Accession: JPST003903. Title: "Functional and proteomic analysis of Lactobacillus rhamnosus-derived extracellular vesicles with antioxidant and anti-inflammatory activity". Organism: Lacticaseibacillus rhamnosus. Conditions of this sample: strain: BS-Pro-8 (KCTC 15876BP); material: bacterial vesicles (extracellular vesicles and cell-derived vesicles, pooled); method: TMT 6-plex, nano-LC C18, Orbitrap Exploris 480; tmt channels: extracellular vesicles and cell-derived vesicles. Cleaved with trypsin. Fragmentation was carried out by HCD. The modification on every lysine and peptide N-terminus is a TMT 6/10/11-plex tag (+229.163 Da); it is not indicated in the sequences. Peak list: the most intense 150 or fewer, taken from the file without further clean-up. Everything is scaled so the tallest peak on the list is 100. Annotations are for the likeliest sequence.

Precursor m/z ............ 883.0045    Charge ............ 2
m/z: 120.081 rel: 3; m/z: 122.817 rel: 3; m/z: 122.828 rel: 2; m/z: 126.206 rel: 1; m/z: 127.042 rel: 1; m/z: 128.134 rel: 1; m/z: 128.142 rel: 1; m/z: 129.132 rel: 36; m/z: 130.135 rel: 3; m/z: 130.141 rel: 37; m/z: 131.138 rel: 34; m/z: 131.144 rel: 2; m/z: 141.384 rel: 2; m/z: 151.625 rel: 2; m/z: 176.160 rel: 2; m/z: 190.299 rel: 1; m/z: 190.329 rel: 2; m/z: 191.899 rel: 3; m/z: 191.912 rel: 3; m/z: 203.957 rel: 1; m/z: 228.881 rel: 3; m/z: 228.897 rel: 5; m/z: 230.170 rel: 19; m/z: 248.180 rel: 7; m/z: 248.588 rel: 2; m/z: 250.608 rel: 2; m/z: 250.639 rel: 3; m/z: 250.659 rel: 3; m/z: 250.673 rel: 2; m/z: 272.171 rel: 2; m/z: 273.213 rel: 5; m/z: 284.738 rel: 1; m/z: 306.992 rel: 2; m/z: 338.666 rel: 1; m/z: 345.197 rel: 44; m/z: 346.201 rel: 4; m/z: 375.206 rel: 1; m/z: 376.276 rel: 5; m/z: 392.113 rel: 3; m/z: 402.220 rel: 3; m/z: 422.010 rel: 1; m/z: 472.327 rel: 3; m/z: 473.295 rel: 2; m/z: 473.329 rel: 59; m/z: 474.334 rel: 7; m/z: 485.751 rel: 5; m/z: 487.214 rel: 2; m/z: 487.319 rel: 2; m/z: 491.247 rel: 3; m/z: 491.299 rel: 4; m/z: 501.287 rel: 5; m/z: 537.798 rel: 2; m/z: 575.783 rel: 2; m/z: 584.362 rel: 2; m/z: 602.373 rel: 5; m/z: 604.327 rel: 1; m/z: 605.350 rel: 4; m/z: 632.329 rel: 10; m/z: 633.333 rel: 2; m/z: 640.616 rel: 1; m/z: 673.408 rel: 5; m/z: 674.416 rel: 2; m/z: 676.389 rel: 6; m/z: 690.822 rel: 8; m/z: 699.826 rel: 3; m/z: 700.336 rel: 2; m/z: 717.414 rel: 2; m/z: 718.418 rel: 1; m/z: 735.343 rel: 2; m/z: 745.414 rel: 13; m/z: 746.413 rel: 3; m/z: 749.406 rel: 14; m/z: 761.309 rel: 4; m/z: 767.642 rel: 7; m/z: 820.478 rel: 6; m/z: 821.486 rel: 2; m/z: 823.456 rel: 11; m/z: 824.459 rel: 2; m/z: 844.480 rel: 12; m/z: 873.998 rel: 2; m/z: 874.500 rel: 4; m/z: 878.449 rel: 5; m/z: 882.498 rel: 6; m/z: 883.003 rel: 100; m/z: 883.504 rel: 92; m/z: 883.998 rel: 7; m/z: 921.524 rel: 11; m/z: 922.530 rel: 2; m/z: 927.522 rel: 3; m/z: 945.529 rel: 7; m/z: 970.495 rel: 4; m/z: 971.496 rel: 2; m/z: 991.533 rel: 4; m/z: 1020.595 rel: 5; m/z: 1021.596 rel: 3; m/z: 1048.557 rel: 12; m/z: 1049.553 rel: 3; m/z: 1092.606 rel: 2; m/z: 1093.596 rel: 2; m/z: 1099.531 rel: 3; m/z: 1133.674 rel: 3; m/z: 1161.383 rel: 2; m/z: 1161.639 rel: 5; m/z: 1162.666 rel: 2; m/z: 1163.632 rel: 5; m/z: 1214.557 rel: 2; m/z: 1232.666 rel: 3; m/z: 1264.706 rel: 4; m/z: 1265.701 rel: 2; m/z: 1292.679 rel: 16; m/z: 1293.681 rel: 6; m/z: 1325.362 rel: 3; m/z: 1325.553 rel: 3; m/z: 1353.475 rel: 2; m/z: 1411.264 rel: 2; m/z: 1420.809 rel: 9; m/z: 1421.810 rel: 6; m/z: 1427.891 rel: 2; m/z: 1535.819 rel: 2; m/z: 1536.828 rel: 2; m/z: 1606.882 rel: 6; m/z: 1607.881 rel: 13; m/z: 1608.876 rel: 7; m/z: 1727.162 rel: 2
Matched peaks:
- 376.276: y1 +K
- 473.329: y2 +P
- 602.373: y3 +E
- 673.408: y4 +A
- 820.478: y5 +F
- 921.524: y6 +T
- 1020.595: y7 +V
- 1133.674: y8 +L
- 1420.809: y11 +GVM
- 345.197: b1 +N[+0.9840]
- 402.220: b2 +G
- 501.287: b3 +V
- 632.329: b4 +M
- 745.414: b5 +L
- 844.480: b6 +V
- 945.529: b7 +T
- 1092.606: b8 +F
- 1163.632: b9 +A
- 1292.679: b10 +E
- 584.362: y3-H2O
- 927.522: b7-H2O
- 473.295: a3
- 717.414: a5
- 873.998: precursor-H2O++
- 883.003: precursor++
- 120.081: imm. F
- 230.170: cleaved tag
- 128.134: reporter ion
- 128.142: reporter ion
- 129.132: reporter ion
- 130.135: reporter ion
- 130.141: reporter ion
- 131.138: reporter ion
- 131.144: reporter ion
- 346.201: b1 isotope
- 474.334: y2 isotope
- 633.333: b4 isotope
- 674.416: y4 isotope
- 718.418: a5 isotope
- 746.413: b5 isotope
- 821.486: y5 isotope
- 874.500: precursor-H2O++ isotope
- 883.504: precursor++ isotope
- 922.530: y6 isotope
- 1021.596: y7 isotope
- 1293.681: b10 isotope
- 1421.810: y11 isotope
Leading candidate: N[+0.9840]GVMLVTFAEPK, 0.99
Mods: deamidation on N1; Formula: C75[13C]8H135N15[15N]2O22S; Precursor mass error: +2.7 ppm; Cleavages seen: 11 of 11; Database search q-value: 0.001